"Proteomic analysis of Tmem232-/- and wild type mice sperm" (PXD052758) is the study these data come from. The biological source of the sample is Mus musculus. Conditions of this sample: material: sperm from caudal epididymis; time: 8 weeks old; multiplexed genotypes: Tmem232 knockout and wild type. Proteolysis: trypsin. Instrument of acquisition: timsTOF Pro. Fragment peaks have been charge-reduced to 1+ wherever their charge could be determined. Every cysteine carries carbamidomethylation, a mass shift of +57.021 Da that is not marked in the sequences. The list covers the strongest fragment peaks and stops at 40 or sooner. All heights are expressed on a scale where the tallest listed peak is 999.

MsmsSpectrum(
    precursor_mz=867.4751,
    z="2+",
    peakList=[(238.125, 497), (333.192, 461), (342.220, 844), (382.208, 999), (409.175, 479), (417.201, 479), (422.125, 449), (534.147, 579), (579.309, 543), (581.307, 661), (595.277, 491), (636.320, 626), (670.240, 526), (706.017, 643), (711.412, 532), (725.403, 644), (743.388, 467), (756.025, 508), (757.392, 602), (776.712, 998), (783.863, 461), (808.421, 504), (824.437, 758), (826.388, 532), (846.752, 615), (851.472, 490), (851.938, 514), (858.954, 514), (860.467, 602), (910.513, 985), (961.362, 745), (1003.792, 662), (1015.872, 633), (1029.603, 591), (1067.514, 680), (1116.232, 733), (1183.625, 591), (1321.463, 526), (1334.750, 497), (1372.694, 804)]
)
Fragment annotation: y2 333.192; b4-18 382.208; b6-17 579.309; b8 824.437; p-17^2+ 858.954; y7 910.513; b11-18 1183.625; y11 1334.750
Candidate: VVSNPVDILTYVTWK
Est. probability: 35%
Not ruled out: none of these 65%